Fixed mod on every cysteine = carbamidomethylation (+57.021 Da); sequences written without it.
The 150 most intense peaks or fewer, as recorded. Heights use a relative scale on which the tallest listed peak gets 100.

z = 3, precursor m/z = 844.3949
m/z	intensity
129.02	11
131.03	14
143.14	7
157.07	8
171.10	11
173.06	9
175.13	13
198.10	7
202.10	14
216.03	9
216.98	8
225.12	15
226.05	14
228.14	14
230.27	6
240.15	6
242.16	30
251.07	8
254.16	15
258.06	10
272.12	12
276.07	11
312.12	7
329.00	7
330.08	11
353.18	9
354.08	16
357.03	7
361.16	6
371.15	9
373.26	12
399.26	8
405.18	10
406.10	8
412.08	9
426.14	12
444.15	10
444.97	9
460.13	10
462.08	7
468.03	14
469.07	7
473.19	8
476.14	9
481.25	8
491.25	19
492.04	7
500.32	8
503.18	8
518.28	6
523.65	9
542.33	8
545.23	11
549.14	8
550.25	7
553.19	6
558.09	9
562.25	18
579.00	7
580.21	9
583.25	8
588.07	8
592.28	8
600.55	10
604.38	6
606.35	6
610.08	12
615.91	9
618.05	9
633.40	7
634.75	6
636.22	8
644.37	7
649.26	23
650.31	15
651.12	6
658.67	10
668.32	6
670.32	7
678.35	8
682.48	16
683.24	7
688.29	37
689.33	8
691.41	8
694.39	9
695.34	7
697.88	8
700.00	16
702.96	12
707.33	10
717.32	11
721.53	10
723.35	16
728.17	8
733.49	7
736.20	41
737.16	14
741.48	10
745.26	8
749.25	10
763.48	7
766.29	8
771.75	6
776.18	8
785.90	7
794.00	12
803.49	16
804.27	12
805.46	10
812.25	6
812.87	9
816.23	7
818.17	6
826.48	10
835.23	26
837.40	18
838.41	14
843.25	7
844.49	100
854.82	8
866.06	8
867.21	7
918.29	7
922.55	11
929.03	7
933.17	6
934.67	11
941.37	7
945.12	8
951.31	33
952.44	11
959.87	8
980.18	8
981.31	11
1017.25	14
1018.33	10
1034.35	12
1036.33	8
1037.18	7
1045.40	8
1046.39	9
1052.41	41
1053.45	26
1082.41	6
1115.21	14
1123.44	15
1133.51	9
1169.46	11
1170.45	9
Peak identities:
y1 175.13
y2 276.07
y3 373.26
y6 688.29
y9 1045.40
y12^2+ 700.00
b4 503.18
b6 717.32
b8 918.29
b9 1046.39
b10 1133.51
b11^2+ 615.91
b16^2+ 922.55
y6 13C 689.33
Shortlist:
1. HHLDDVSNQSPQQTQQPMSPTR, 0.99
Monoisotopic mass: 2530.1619 Da | Explained intensity: 10% | Bonds covered: 11 of 21 | Measured neutral mass: 2530.163 Da | Order not fixed by the main ion series: H1-D4, D5-V6, S7-N8, T14-Q16, P17-S19

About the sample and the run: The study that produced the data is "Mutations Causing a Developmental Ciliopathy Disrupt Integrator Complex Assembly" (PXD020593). Organisms in this study: Drosophila melanogaster and Homo sapiens. Cleaved with trypsin. Instrument | Orbitrap Fusion. Low-resolution MS/MS; allow 0.5 m/z on fragment masses.